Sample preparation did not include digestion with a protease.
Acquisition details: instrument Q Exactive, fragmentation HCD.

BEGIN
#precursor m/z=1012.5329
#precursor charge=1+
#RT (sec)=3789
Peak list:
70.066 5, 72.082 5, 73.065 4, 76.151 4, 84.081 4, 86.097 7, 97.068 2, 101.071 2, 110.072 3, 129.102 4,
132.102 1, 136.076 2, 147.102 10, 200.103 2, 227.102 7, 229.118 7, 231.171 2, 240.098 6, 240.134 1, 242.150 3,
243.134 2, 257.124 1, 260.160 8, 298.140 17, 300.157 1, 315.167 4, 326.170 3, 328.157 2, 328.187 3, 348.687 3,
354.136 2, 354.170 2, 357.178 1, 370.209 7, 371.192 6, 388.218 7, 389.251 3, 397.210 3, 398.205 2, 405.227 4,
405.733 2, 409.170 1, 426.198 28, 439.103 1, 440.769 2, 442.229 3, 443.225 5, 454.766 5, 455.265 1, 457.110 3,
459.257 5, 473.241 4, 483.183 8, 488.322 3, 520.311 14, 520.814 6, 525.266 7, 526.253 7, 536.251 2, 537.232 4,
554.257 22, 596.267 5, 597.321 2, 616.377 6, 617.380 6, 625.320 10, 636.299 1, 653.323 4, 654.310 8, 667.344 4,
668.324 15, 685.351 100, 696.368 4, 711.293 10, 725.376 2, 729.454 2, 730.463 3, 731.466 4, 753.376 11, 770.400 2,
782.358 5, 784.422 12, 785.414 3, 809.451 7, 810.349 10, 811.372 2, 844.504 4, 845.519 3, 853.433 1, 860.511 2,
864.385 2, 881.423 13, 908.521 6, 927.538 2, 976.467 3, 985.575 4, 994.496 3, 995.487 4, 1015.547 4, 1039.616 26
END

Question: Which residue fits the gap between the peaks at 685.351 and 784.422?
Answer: The gap is 99.071, which matches valine (V), residue mass 99.068.

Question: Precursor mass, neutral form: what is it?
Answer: Neutral mass = 1 × (m/z − 1.00728) = 1011.526 Da.

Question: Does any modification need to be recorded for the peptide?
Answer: No modifications to list.

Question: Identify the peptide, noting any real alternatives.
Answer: VEVPEAQQL
Conf.: confident

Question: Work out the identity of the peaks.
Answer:
| m/z | ion |
|---|---|
| 685.351 | y(6) |
| 426.198 | internal PEAQ |
| 554.257 | internal PEAQQ |
| 298.140 | internal PEA |
| 668.324 | y(6)-NH3 |
| 784.422 | y(7) |
| 753.376 | b(7) |
| 625.320 | b(6) |
| 260.160 | y(2) |
| 229.118 | b(2) |
| 370.209 | y(3)-H2O |
| 86.097 | L/I immonium |
| 388.218 | y(3) |
| 459.257 | y(4) |
| 72.082 | V immonium |
| 70.066 | P immonium |
| 667.344 | y(6)-H2O |
| 242.150 | y(2)-H2O |
| 442.229 | y(4)-NH3 |
| 328.187 | b(3) |
| 397.210 | internal VPEA |
| 326.170 | internal EVP |
| 101.071 | Q immonium |
| 597.321 | a(6) |
| 132.102 | y(1) |

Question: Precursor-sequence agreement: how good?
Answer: Using the theoretical m/z of 1012.5310, one obtains an error of +1.9 ppm.

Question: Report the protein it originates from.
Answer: Lysine-specific demethylase 5C (KDM5C, P41229), residues 913 to 921.

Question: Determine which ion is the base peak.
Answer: m/z: 685.351 | Ion: y(6) | Description: the last 6 residues (PEAQQL), charge 1+